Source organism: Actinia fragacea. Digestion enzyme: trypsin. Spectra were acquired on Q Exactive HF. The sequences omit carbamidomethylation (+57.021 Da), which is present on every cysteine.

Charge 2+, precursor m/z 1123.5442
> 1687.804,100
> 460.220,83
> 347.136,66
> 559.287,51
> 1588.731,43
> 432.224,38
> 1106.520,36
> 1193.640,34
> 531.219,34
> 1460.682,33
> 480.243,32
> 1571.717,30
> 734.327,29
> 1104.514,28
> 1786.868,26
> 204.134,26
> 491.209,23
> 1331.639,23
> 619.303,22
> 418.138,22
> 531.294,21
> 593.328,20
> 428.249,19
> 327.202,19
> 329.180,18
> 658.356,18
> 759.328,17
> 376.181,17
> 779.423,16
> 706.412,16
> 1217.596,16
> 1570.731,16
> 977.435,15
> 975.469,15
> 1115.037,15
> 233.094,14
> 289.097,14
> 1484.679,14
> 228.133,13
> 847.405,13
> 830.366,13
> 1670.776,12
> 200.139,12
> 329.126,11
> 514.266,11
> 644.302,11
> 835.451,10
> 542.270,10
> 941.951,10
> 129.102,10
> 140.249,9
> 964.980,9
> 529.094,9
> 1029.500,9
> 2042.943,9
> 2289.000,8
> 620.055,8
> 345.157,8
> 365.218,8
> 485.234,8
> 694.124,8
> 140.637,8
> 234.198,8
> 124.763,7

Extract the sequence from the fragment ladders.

Precursor neutral mass is 2245.074 Da (m/z 1123.5442, charge state 2+).

The y ions, taken from the C-terminus, build up from water plus a proton (19.018):
y2 204.134: +185.116 = possibly G + K
y4 376.181: +172.047 = possibly D + G
y5 491.209: +115.028 = D
y6 619.303: +128.094 = K
y7 734.327: +115.024 = D
y8 847.405: +113.078 = L/I
y9 975.469: +128.064 = Q
y10 1104.514: +129.045 = E
y11 1217.596: +113.082 = L/I
y12 1331.639: +114.043 = N
y13 1460.682: +129.043 = E
y14 1588.731: +128.049 = Q
y15 1687.804: +99.073 = V
y16 1786.868: +99.064 = V
Spacing between the final y ion and MH+: 459.21 = residues not identified by this step

The b ions, taken from the N-terminus, build up from a proton (1.007):
b2 233.094: +232.087 = possibly M + T
b3 347.136: +114.042 = N
b4 460.220: +113.084 = L/I
b5 559.287: +99.067 = V
b6 658.356: +99.069 = V
b? 1029.500: +371.144 = residues not identified by this step

Reading, N- to C-terminus: <gap 232.087>NLVVQENLEQLDKD<gap 172.047><gap 185.116> (unresolved stretches are given as masses). Read L as L or I.

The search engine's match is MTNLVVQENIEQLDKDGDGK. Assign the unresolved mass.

232.087 = MT (calculated 232.088)
172.047 = GD (calculated 172.048)
185.116 = GK (calculated 185.116)
Total: 2245.090 Da calculated, 2245.074 Da from the precursor.

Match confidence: 90%
Peak assignments: 204.134 = y2, 376.181 = y4, 491.209 = y5, 619.303 = y6, 734.327 = y7, 847.405 = y8, 975.469 = y9, 1104.514 = y10, 1217.596 = y11, 1331.639 = y12, 1460.682 = y13, 1588.731 = y14, 1687.804 = y15, 1786.868 = y16, 233.094 = b2, 347.136 = b3, 460.220 = b4, 559.287 = b5, 658.356 = b6, 1029.500 = b9, 2042.943 = b18, 129.102 = y1-H2O, 1570.731 = y14-H2O, 1571.717 = y14-NH3, 1670.776 = y15-NH3, 329.126 = b3-H2O, 432.224 = a4, 531.294 = a5, 1115.037 = p-NH3²⁺, 200.139 = internal-NL-CO, 228.133 = internal-NL, 327.202 = internal-NLV, 329.180 = internal-TNL, 428.249 = internal-TNLV, 485.234 = internal-QENI